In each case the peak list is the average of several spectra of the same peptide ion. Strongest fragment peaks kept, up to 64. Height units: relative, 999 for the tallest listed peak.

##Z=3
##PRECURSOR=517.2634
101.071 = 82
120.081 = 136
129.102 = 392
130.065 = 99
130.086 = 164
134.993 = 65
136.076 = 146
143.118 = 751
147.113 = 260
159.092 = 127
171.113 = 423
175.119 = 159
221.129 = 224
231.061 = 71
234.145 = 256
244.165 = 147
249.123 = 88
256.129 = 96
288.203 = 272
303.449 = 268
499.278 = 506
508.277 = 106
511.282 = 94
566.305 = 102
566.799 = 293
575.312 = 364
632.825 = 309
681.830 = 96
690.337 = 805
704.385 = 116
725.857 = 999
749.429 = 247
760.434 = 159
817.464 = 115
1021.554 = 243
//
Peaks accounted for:
  725.857 y12++
  690.337 y11++
  143.118 a2
  171.113 b2
  129.102 y1-H2O
  575.312 y9++
  632.825 y10++
  566.799 y9-NH3++
  147.113 y1
  234.145 y2
  1021.554 y8
  130.086 y1-NH3
  120.081 F immonium
  159.092 W immonium
  704.385 y5
  817.464 y6
  566.305 y9-H2O++
  681.830 y11-NH3++
  511.282 y8++
  101.071 Q immonium
  231.061 DD internal
Top hit: VADDQGFLRQWSK (secure)
Modified residues: none
Intensity explained: 71%
Bond coverage: 9 of 12
Taxon: Escherichia coli
Order not fixed by the main ion series: G6-F7, R9-W11

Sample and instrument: Sample organism: Escherichia coli. Note that fragmentation was by HCD.